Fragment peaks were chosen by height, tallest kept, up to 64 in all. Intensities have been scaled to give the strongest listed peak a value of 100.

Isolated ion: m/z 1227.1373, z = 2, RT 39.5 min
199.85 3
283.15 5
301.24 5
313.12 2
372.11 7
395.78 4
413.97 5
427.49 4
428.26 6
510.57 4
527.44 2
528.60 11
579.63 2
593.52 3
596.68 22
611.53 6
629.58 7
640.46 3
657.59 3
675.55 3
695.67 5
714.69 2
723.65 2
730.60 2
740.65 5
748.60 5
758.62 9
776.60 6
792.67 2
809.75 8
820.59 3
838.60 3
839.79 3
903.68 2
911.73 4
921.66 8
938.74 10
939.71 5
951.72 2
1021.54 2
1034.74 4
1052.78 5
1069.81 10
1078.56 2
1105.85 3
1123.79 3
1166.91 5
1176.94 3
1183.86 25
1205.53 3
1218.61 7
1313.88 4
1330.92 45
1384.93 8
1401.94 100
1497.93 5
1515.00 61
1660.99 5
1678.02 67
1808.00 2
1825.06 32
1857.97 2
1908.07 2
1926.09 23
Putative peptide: TPTIDTFYIAFNMENVPKPVR
ID confidence: probable, 90%
Other candidates: none
Matched intensity: 80% | Bonds covered: 13 of 20 | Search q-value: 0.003
Ions assigned:
y5	596.68
y6	695.67
y7	809.75
y8	938.74
y9	1069.81
y10	1183.86
y11	1330.92
y12	1401.94
y13	1515.00
y14	1678.02
y14^2	839.79
y15	1825.06
y16	1926.09
y20^2	1176.94
b5	528.60
b6	629.58
b7	776.60
b10	1123.79
b16	1857.97
y5-NH3	579.63
y7-NH3	792.67
y11-NH3	1313.88
y14-NH3	1660.99
b5-H2O	510.57
b6-H2O	611.53
b7-H2O	758.62
b8-H2O	921.66
b9-H2O	1034.74
b10-H2O	1105.85
a7	748.60
a8	911.73

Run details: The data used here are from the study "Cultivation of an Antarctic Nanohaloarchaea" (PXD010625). Sample details: run type: fraction series; organism: Candidatus Nanohaloarchaeum antarcticus with Halorubrum lacusprofundi (enrichment co-culture); material: cells (whole cell protein extract); extract: SDS-PAGE gel slice, in-gel trypsin digest; fraction: gel slice 52-95 kDa. Peptides were generated by digestion with trypsin. Data acquired on Orbitrap Fusion Lumos. Fragments were measured at unit resolution, so match them within 0.5 m/z.